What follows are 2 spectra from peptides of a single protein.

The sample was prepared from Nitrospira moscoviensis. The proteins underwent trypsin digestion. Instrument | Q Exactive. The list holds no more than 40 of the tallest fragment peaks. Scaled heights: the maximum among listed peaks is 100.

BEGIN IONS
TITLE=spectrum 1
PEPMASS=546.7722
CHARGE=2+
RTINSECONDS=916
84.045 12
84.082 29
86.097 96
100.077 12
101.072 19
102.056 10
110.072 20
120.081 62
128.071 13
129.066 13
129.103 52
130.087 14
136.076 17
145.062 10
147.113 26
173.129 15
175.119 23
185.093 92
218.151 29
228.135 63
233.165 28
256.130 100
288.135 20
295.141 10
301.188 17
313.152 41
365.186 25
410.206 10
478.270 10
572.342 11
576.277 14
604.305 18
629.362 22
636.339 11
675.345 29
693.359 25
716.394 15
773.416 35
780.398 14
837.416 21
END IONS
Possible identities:
#1 (+27.99)-VGAGSGGTLM(+15.99)AK	0.90
Peaks accounted for: [(256.13, "b3"), (86.10, "imm(L/I)"), (185.09, "b2"), (228.14, "a3"), (129.10, "y1-H2O"), (313.15, "b4"), (773.42, "y9-CH4SO"), (84.08, "imm(K-NH3)"), (218.15, "y2"), (675.35, "y7-H2O"), (147.11, "y1"), (693.36, "y7"), (365.19, "y3"), (629.36, "y7-CH4SO"), (837.42, "y9"), (101.07, "int(GA-CO)"), (301.19, "y3-CH4SO"), (716.39, "y8-CH4SO"), (780.40, "y8"), (130.09, "y1-NH3"), (129.07, "int(GA)"), (128.07, "b1"), (100.08, "a1"), (636.34, "y6"), (572.34, "y6-CH4SO"), (295.14, "b4-H2O"), (478.27, "y4"), (410.21, "y9-H2O²⁺"), (145.06, "int(GS)")]

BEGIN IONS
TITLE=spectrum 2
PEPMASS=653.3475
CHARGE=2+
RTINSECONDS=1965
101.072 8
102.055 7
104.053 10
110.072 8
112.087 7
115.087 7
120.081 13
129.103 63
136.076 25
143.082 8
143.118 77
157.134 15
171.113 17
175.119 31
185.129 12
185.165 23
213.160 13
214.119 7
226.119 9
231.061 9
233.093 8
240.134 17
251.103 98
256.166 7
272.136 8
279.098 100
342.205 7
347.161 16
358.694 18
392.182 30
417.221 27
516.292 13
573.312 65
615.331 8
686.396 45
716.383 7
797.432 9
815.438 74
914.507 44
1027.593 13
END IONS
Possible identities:
#1 N(+0.98)YLVELGVGANR	0.95
Peaks accounted for: [(279.10, "b2"), (251.10, "a2"), (143.12, "int(LG-CO)"), (815.44, "y8"), (573.31, "y6"), (686.40, "y7"), (914.51, "y9"), (175.12, "y1"), (392.18, "b3"), (417.22, "y4"), (136.08, "imm(Y)"), (185.17, "int(LV-CO)"), (171.11, "int(LG)"), (1027.59, "y10"), (213.16, "int(LV)"), (516.29, "y5"), (797.43, "y8-H2O"), (272.14, "y2-NH3"), (102.06, "imm(E)"), (112.09, "imm(R-NH3)"), (342.21, "int(LVE)"), (214.12, "int(GVG)")]

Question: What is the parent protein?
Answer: Peptidoglycan-associated protein (pal, A0A0K2GHI3).

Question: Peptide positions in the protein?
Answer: VGAGSGGTLMAK (101-112), NYLVELGVGANR (200-211).

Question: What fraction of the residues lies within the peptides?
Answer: Covered residues: 24/246 (10%).